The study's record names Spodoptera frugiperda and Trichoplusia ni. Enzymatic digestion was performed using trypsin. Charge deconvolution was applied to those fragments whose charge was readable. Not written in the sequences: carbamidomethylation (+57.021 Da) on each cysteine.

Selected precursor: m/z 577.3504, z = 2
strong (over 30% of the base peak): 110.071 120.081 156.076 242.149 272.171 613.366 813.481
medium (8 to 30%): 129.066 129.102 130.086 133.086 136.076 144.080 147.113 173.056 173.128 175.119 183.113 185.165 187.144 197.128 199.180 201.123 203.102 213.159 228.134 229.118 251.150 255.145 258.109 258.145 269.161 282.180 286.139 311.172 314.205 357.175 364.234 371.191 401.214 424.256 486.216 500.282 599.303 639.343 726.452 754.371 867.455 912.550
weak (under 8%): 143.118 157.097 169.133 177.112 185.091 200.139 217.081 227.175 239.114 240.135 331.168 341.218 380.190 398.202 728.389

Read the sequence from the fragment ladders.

A neutral mass of 1152.686 Da follows from the precursor at m/z 577.3504 with charge 2+.

y series read C-terminus first; origin at water plus a proton (19.018):
y1 175.119: +156.101 = R
y2 272.171: +97.052 = P
y3 401.214: +129.043 = E
y4 500.282: +99.068 = V
y5 613.366: +113.084 = L/I
y6 726.452: +113.086 = L/I
y7 813.481: +87.029 = S
y8 912.550: +99.069 = V
Intact peptide (MH+) less the final y ion: 241.14 = perhaps L/I + Q (order unknown)

The b ions, taken from the N-terminus, build up from a proton (1.007):
b(n) 129.066: +128.059 = perhaps Q, or A + G (order unknown)
b(n) 242.149: +113.083 = L/I
b(n) 341.218: +99.069 = V

The steps fix [gap 128.059]LVSLLVEPR, where a mass stands for residues that they leave open. Leu and Ile weigh the same, so both are written L.

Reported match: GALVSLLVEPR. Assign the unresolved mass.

The gap of 128.059 is GA, calculated 128.059.
The whole peptide comes to 1152.687 Da, against 1152.686 measured.

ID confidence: 99%
Explained peaks:
y7 813.48
y2 272.17
b3 242.15
y5 613.37
y8 912.55
y1 175.12
y4 500.28
y6 726.45
y2-17 255.15
y3 401.21
b2 129.07
int(SLL) 314.21
b4 341.22